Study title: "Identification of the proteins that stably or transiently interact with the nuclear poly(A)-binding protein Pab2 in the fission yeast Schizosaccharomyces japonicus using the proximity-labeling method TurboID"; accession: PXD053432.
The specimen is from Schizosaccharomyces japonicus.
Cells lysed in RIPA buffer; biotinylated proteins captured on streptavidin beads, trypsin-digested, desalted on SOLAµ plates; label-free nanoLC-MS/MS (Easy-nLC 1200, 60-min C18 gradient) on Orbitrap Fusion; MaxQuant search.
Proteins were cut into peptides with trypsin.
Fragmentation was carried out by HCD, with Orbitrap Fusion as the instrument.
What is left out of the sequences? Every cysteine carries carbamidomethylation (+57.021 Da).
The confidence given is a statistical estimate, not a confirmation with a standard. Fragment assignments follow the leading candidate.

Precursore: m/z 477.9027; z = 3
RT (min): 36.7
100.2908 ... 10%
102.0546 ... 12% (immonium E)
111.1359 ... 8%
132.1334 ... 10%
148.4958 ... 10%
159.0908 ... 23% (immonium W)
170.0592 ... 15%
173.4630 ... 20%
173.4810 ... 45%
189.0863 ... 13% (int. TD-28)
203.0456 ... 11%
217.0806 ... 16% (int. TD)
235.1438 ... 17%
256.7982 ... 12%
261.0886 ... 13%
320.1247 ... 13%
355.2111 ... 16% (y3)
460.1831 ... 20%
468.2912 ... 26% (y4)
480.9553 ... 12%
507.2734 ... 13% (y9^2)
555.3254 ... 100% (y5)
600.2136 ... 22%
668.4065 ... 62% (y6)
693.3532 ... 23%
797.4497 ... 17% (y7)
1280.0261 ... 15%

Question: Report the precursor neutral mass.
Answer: By the relation M = (m/z − 1.00728) × 3, M is 1430.686 Da.

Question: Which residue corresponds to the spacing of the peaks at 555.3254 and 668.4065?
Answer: Observed 113.0811, residue mass 113.0841, matched to leucine or isoleucine (L/I).

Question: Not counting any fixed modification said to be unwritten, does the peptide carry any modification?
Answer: No, nothing to report.

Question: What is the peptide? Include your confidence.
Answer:
1. WMTDTEISLHAK (99%)